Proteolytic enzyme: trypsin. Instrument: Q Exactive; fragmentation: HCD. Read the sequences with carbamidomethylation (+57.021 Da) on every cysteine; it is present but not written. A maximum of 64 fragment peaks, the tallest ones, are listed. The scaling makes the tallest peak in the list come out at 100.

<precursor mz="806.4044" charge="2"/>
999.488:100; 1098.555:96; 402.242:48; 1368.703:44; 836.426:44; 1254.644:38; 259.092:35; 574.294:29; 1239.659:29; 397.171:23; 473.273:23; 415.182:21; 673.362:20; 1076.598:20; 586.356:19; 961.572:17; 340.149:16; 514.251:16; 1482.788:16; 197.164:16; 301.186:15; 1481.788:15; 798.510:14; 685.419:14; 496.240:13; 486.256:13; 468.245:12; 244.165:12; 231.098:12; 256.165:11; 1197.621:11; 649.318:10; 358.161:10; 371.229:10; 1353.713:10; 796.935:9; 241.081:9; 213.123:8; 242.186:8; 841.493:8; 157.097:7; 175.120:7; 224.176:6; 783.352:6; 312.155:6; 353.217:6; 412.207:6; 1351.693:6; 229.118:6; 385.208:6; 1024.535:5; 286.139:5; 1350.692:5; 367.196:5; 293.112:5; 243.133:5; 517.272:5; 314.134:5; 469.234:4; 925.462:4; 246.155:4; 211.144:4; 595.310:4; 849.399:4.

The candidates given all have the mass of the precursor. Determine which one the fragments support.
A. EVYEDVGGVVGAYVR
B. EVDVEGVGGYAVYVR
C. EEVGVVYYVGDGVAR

Candidate C.

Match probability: 99%
Annotated peaks: 157.097 (int VG) | 175.120 (y1) | 229.118 (int EV) | 231.098 (a2) | 241.081 (b2-H2O) | 246.155 (y2) | 256.165 (int VGV) | 259.092 (b2) | 286.139 (int EVG) | 340.149 (b3-H2O) | 358.161 (b3) | 385.208 (int EVGV) | 397.171 (b4-H2O) | 402.242 (y4) | 415.182 (b4) | 486.256 (a5) | 496.240 (b5-H2O) | 514.251 (b5) | 517.272 (y5) | 574.294 (y6) | 595.310 (b6-H2O) | 673.362 (y7) | 836.426 (y8) | 999.488 (y9) | 1098.555 (y10) | 1197.621 (y11) | 1254.644 (y12) | 1353.713 (y13)